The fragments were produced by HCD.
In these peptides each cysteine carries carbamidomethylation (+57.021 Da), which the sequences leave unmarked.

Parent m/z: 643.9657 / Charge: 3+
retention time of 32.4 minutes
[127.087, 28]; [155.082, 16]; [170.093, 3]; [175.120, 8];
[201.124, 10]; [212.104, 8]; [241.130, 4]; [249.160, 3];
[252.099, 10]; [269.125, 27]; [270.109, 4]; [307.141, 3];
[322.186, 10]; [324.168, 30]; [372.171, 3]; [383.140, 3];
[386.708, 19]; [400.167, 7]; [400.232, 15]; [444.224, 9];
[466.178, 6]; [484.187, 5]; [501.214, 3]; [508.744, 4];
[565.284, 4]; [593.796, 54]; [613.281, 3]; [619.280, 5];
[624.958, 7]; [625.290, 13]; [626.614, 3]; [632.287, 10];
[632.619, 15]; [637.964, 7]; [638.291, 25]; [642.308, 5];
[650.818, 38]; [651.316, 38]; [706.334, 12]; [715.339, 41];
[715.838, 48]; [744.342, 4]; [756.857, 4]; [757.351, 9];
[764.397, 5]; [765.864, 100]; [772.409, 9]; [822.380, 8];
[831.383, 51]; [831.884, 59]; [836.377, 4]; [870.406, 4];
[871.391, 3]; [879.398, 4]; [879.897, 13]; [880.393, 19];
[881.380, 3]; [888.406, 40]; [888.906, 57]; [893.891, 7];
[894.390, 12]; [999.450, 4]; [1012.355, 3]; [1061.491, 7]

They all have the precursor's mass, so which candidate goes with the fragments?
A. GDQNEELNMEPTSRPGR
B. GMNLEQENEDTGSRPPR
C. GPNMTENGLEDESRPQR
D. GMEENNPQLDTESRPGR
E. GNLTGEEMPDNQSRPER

GPNMTENGLEDESRPQR, option C.

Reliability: firm, 99%
Marked peaks: 127.087 [a2+], 155.082 [b2+], 175.120 [y1+], 212.104 [int(PN)], 241.130 [a3+], 252.099 [b3-NH3+], 269.125 [b3+], 322.186 [y5++], 372.171 [a4+], 383.140 [b4-NH3+], 386.708 [y6++], 400.167 [b4+], 400.232 [y3+], 444.224 [y7++], 484.187 [b5-NH3+], 501.214 [b5+], 508.744 [y8++], 565.284 [y9++], 593.796 [y10++], 624.958 [y16+++], 625.290 [y16+++ isotope], 637.964 [p-H2O+++], 638.291 [p-NH3+++], 642.308 [y11-NH3++], 650.818 [y11++], 651.316 [y11++ isotope], 706.334 [y12-H2O++], 715.339 [y12++], 715.838 [y12++ isotope], 756.857 [y13-H2O++], 757.351 [y13-NH3++], 765.864 [y13++], 772.409 [y6+], 822.380 [y14-H2O++], 831.383 [y14++], 831.884 [y14++ isotope], 870.406 [y7-NH3+], 879.398 [y15-H2O++], 879.897 [y15-NH3++], 880.393 [y15-NH3++ isotope], 888.406 [y15++], 888.906 [y15++ isotope], 999.450 [y8-NH3+]